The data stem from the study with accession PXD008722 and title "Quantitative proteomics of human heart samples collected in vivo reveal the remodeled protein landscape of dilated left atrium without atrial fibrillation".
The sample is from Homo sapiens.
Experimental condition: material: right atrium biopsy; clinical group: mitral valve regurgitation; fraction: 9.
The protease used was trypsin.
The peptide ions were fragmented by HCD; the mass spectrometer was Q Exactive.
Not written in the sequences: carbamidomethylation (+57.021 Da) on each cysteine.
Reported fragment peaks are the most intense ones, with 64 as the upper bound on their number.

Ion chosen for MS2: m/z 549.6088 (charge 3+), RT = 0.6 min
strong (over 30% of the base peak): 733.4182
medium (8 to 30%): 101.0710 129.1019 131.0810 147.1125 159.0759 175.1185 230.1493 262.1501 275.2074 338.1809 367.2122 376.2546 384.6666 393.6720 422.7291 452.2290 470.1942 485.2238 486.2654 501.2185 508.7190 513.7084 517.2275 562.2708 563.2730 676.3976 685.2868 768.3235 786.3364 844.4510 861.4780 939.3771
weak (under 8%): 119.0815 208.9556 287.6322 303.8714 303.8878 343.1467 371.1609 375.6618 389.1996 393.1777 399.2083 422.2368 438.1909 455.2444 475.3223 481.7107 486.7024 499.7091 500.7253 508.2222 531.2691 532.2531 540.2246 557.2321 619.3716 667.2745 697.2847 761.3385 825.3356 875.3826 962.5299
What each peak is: 147.1125 [y1]; 275.2074 [y2]; 376.2546 [y3]; 475.3223 [y4]; 619.3716 [y6]; 676.3976 [y7]; 733.4182 [y8]; 367.2122 [y8^2]; 861.4780 [y9]; 962.5299 [y10]; 159.0759 [b2]; 470.1942 [b5]; 557.2321 [b6]; 685.2868 [b7]; 343.1467 [b7^2]; 786.3364 [b8]; 393.6720 [b8^2]; 129.1019 [y1-H2O]; 844.4510 [y9-NH3]; 422.2368 [y9-H2O^2]; 422.7291 [y9-NH3^2]; 667.2745 [b7-H2O]; 768.3235 [b8-H2O]; 384.6666 [b8-H2O^2]; 131.0810 [a2]; 230.1493 [internal TK]; 101.0710 [imm Q]
Proposed sequence: ASSHSSQTQGGGSVTKK
Chance of being right: 0.99
Chemical formula: C65H111N23O27 | Precursor mass error: +1.6 ppm | Share of listed intensity explained: 60% | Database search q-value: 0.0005 | Protein match: Prelamin-A/C (LMNA, P02545) | Measured neutral mass: 1645.805 Da